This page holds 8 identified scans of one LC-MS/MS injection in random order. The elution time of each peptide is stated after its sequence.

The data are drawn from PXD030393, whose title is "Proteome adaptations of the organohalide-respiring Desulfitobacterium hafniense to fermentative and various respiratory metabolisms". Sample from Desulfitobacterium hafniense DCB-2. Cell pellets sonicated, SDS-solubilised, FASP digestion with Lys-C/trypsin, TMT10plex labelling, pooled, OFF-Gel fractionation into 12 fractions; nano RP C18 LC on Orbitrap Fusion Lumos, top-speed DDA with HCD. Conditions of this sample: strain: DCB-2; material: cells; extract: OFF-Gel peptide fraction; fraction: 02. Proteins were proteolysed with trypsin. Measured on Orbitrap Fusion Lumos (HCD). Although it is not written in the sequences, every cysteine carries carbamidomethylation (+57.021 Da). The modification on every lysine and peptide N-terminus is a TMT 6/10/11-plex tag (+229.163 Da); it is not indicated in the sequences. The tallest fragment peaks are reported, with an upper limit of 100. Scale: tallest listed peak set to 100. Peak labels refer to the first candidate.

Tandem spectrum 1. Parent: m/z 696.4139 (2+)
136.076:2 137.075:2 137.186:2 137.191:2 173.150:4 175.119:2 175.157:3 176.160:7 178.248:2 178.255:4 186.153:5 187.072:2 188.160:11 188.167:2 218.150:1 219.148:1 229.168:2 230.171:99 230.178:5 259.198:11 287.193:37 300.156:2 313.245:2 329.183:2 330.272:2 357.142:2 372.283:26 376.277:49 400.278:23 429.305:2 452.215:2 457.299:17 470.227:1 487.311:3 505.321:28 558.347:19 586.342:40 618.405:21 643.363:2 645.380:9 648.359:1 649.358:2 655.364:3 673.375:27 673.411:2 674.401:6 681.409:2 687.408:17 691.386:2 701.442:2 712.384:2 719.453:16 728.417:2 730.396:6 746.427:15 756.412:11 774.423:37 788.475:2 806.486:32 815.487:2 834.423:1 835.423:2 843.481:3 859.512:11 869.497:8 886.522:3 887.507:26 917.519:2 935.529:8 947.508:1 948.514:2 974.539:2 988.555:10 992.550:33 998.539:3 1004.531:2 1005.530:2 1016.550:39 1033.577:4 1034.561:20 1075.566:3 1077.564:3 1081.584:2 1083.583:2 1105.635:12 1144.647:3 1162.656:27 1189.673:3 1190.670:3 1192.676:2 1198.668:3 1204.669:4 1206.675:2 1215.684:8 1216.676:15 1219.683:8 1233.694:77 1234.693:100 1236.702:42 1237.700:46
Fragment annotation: 376.277 y1, 505.321 y2, 618.405 y3, 719.453 y4, 806.486 y5, 935.529 y6, 992.550 y7, 1105.635 y8, 287.193 b1, 400.278 b2, 457.299 b3, 586.342 b4, 673.375 b5, 774.423 b6, 887.507 b7, 1016.550 b8, 487.311 y2-H2O, 701.442 y4-H2O, 788.475 y5-H2O, 917.519 y6-H2O, 974.539 y7-H2O, 655.364 b5-H2O, 756.412 b6-H2O, 869.497 b7-H2O, 998.539 b8-H2O, 259.198 a1, 372.283 a2, 429.305 a3, 558.347 a4, 645.380 a5, 746.427 a6, 859.512 a7, 988.555 a8, 687.408 precursor-H2O++, 187.072 GE internal, 300.156 LGE internal, 230.171 cleaved tag
Top candidate: GLGESTLEK
Reliability: 99%
Eluted at 73.5 min

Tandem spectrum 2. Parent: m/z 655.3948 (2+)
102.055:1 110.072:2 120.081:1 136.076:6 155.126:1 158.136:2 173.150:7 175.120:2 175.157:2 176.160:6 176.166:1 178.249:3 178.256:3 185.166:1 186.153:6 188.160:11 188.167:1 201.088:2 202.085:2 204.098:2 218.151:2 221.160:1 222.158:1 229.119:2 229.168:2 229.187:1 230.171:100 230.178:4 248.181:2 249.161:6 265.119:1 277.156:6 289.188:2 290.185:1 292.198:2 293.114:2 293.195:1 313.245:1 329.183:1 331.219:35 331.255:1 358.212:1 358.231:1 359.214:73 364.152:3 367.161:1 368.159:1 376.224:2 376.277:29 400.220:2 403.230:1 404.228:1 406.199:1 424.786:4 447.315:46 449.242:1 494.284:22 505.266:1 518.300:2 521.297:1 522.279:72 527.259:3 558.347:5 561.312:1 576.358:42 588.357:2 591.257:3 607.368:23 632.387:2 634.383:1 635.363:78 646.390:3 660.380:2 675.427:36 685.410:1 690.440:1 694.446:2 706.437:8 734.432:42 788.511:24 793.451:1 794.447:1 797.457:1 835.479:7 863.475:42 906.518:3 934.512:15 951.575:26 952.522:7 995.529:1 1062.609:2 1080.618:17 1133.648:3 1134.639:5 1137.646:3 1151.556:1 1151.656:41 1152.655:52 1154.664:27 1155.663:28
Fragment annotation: 376.277 y1, 447.315 y2, 576.358 y3, 675.427 y4, 788.511 y5, 951.575 y6, 359.214 b1, 522.279 b2, 635.363 b3, 734.432 b4, 863.475 b5, 934.512 b6, 558.347 y3-H2O, 331.219 a1, 494.284 a2, 607.368 a3, 706.437 a4, 835.479 a5, 906.518 a6, 646.390 precursor-H2O++, 201.088 EA internal, 229.119 VE internal, 249.161 YL-CO internal, 277.156 YL internal, 376.224 YLV internal, 505.266 YLVE internal, 102.055 imm. E, 136.076 imm. Y, 230.171 cleaved tag
Top candidate: EYLVEAK
Reliability: 99%
Eluted at 76.9 min

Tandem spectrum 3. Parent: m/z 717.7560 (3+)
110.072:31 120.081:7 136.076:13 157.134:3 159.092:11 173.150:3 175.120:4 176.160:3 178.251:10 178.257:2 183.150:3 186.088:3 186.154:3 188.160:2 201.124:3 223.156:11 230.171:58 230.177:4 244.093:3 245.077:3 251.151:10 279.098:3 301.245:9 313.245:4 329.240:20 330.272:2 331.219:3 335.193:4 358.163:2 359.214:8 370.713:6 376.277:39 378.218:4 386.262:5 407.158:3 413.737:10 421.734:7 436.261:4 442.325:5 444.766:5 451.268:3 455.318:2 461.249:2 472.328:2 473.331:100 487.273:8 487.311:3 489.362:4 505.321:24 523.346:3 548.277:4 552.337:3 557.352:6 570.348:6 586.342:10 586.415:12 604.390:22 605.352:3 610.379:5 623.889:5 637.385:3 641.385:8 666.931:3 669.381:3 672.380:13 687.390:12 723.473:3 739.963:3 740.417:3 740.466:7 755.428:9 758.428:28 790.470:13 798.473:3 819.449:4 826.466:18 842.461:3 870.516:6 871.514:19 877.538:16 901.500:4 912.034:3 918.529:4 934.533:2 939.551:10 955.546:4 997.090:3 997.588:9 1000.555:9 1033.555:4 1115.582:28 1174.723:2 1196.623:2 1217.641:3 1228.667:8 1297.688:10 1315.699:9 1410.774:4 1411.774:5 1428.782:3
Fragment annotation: 376.277 y1, 473.331 y2, 586.415 y3, 723.473 y4, 359.214 b1, 487.273 b2, 586.342 b3, 687.390 b4, 758.428 b5, 871.514 b6, 1000.555 b7, 1115.582 b8, 1228.667 b9, 1315.699 b10, 1428.782 b11, 455.318 y2-H2O, 669.381 b4-H2O, 740.417 b5-H2O, 1297.688 b10-H2O, 1410.774 b11-H2O, 331.219 a1, 201.124 VT internal, 223.156 LH-CO internal, 245.077 ED internal, 251.151 LH internal, 358.163 IED internal, 451.268 ISLH internal, 110.072 imm. H, 230.171 cleaved tag, 1411.774 b11-H2O iso1
Top candidate: EQVTAIEDISLHIPK
Reliability: 99%
Eluted at 101.4 min

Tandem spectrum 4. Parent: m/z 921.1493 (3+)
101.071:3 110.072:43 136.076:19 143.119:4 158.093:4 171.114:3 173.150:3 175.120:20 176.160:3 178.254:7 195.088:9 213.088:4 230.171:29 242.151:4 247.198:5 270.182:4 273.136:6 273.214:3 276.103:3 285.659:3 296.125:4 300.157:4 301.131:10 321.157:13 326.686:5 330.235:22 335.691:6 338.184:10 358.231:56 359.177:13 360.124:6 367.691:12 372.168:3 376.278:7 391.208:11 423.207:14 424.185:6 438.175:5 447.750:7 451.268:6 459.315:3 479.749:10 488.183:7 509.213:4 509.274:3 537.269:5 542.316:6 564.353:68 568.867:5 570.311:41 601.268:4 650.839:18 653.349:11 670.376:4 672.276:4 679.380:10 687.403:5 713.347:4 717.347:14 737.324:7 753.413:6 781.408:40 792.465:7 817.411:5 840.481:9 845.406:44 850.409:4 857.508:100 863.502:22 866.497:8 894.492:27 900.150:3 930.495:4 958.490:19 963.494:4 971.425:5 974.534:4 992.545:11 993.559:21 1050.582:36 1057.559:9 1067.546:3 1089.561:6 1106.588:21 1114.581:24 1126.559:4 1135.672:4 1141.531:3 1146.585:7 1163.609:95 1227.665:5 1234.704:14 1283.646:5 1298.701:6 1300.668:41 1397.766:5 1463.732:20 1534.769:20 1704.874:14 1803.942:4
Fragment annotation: 175.120 y1, 338.184 y2, 451.268 y3, 564.353 y4, 679.380 y5, 792.465 y6, 863.502 y7, 992.545 y8, 1106.588 y9, 1163.609 y10, 1300.668 y11, 650.839 y11++, 1463.732 y12, 1534.769 y13, 1704.874 y15, 1803.942 y16, 358.231 b1, 570.311 b3, 717.347 b4, 845.406 b5, 958.490 b6, 1057.559 b7, 1114.581 b8, 1227.665 b9, 1298.701 b10, 158.093 y1-NH3, 321.157 y2-NH3, 974.534 y8-H2O, 1089.561 y9-NH3, 1146.585 y10-NH3, 1283.646 y11-NH3, 653.349 b4-CH4SO, 781.408 b5-CH4SO, 894.492 b6-CH4SO, 993.559 b7-CH4SO, 1050.582 b8-CH4SO, 1234.704 b10-CH4SO, 1397.766 b11-CH4SO, 330.235 a1, 542.316 a3, 817.411 a5, 930.495 a6, 143.119 GI-CO internal, 171.114 GI internal, 195.088 HG internal, 213.088 PD internal, 242.151 QL internal, 270.182 LVG internal, 273.136 YH-CO internal, 276.103 M(ox)Q internal, 300.157 ALD internal, 301.131 YH internal, 360.124 PDM(ox) internal, 372.168 AYH internal, 438.175 HGNE internal, 488.183 PDM(ox)Q internal, 601.268 PDM(ox)QL internal, 101.071 imm. Q, 110.072 imm. H, 136.076 imm. Y, 230.171 cleaved tag
Top candidate: QPDM(ox)QLVGIAYHGNEALDLIYR
Reliability: 99%
Eluted at 103.4 min

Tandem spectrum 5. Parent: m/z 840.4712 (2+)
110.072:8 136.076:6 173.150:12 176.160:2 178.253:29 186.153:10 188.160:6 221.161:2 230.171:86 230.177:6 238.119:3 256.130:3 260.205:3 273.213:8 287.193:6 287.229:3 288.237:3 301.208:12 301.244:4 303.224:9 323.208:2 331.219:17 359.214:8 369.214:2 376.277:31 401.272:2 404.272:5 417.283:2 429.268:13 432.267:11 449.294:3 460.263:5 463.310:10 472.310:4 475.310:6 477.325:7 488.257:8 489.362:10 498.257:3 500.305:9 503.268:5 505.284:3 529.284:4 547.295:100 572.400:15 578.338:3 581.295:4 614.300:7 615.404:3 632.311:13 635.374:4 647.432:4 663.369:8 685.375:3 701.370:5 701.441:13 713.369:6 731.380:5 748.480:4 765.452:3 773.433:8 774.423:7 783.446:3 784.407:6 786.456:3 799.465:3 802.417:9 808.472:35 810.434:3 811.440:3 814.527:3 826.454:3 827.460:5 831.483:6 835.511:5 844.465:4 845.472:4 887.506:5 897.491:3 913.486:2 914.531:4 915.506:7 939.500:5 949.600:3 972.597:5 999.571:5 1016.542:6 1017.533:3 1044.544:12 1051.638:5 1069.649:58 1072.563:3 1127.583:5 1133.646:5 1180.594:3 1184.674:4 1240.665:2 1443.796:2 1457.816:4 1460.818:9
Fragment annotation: 376.277 y1, 489.362 y2, 1133.646 y8, 331.219 b1, 432.267 b2, 547.295 b3, 701.370 b5, 802.417 b6, 915.506 b7, 1044.544 b8, 572.400 y3-CH4SO, 701.441 y4-CH4SO, 814.527 y5-CH4SO, 972.597 y7-CH4SO, 1069.649 y8-CH4SO, 1184.674 y9-CH4SO, 529.284 b3-H2O, 784.407 b6-H2O, 897.491 b7-H2O, 1127.583 b9-CH4SO, 1240.665 b10-CH4SO, 303.224 a1, 404.272 a2, 774.423 a6, 887.506 a7, 808.472 precursor-CH4SO++, 238.119 PGT-H2O internal, 256.130 PGT internal, 369.214 PGTI internal, 498.257 PGTIE internal, 230.171 cleaved tag
Top candidate: TTDPGTIEM(ox)LK
Reliability: 99%
Eluted at 79.0 min

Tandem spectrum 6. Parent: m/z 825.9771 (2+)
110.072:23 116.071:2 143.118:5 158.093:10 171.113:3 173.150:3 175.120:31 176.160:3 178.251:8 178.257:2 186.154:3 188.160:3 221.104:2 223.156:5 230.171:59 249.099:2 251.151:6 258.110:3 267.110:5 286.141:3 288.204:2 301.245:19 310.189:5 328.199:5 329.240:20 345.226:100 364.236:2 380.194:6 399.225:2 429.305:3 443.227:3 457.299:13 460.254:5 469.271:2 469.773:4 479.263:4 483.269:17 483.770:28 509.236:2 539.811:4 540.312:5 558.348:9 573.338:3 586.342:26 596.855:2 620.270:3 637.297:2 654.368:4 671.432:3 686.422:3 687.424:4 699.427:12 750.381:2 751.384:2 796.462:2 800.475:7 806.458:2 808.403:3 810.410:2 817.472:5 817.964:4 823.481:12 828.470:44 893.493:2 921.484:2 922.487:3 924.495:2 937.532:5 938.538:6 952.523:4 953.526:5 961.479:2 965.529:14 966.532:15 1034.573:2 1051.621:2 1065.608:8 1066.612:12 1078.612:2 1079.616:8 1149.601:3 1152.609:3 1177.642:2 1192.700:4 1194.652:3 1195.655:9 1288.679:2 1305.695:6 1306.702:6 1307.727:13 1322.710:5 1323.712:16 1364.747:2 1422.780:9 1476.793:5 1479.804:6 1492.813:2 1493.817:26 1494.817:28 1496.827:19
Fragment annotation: 175.120 y1, 288.204 y2, 345.226 y3, 460.254 y4, 573.338 y5, 686.422 y6, 823.481 y7, 952.523 y8, 1065.608 y9, 1194.652 y10, 1322.710 y11, 329.240 b1, 457.299 b2, 586.342 b3, 699.427 b4, 828.470 b5, 965.529 b6, 483.269 b6++, 1078.612 b7, 539.811 b7++, 158.093 y1-NH3, 328.199 y3-NH3, 443.227 y4-NH3, 806.458 y7-NH3, 1305.695 y11-NH3, 301.245 a1, 429.305 a2, 558.348 a3, 671.432 a4, 800.475 a5, 937.532 a6, 143.118 GL-CO internal, 171.113 GL internal, 223.156 HL-CO internal, 249.099 EH-H2O internal, 251.151 HL internal, 258.110 QE internal, 267.110 EH internal, 286.141 IDG internal, 364.236 HLI internal, 380.194 LEH internal, 399.225 LIDG internal, 479.263 HLID internal, 509.236 ELEH internal, 110.072 imm. H, 230.171 cleaved tag, 938.538 a6 iso1, 966.532 b6 iso1, 1306.702 y11-NH3 iso1
Top candidate: VQELEHLIDGLR
Reliability: 99%
Eluted at 111.8 min

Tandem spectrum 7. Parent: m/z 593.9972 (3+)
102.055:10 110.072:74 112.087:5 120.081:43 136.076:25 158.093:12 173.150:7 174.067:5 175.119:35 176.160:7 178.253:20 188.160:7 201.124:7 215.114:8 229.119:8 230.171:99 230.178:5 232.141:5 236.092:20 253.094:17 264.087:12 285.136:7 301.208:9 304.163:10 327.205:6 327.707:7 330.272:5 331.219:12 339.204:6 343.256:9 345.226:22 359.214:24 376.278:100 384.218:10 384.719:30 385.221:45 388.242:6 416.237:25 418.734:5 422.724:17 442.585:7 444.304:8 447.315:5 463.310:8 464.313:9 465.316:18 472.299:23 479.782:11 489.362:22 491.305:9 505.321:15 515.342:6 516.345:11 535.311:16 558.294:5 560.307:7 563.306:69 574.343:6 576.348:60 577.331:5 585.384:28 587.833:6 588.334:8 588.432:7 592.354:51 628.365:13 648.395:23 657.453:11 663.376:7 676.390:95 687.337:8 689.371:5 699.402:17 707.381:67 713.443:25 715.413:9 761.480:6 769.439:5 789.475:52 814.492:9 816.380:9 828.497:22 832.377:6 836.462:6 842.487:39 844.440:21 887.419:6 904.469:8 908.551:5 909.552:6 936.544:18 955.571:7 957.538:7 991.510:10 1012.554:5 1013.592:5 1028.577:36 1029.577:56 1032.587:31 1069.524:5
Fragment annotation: 376.278 y1, 505.321 y2, 592.354 y3, 707.381 y4, 844.440 y5, 422.724 y5++, 991.510 y6, 416.237 b2, 563.306 b3, 676.390 b4, 789.475 b5, 936.544 b6, 574.343 y3-H2O, 689.371 y4-H2O, 388.242 a2, 535.311 a3, 648.395 a4, 761.480 a5, 908.551 a6, 102.055 imm. E, 110.072 imm. H, 120.081 imm. F, 230.171 cleaved tag, 909.552 a6 iso1
Top candidate: GEFIIFHDSEK
Reliability: 98%
Eluted at 87.7 min

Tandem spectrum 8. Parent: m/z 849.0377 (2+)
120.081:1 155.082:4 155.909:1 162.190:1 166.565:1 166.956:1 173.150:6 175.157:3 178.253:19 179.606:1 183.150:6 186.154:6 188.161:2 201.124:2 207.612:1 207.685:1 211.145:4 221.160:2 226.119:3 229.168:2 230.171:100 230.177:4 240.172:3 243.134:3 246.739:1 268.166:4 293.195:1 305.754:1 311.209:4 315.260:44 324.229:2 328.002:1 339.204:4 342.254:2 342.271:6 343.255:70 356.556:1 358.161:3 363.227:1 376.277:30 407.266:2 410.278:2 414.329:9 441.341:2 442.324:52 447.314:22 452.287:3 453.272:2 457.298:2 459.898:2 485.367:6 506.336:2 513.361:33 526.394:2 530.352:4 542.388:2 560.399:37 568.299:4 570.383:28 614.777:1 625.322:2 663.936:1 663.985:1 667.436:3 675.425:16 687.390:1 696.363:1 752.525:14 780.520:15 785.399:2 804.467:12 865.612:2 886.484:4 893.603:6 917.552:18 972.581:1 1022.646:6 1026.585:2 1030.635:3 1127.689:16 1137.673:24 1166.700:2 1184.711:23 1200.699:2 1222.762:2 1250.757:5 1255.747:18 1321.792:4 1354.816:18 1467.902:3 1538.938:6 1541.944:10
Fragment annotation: 376.277 y1, 447.314 y2, 560.399 y3, 675.425 y4, 804.467 y5, 917.552 y6, 1030.635 y7, 1127.689 y8, 1184.711 y9, 1255.747 y10, 1354.816 y11, 343.255 b1, 442.324 b2, 513.361 b3, 570.383 b4, 667.436 b5, 780.520 b6, 893.603 b7, 1022.646 b8, 1137.673 b9, 1250.757 b10, 1321.792 b11, 542.388 y3-H2O, 1166.700 y9-H2O, 315.260 a1, 414.329 a2, 485.367 a3, 752.525 a6, 865.612 a7, 1222.762 a10, 155.082 GP internal, 183.150 PI-CO internal, 211.145 PI internal, 226.119 AGP internal, 243.134 LE internal, 268.166 GPI internal, 324.229 PIL internal, 339.204 AGPI internal, 358.161 LED internal, 453.272 PILE internal, 568.299 PILED internal, 230.171 cleaved tag
Top candidate: IVAGPILEDLAK
Reliability: 99%
Eluted at 113.4 min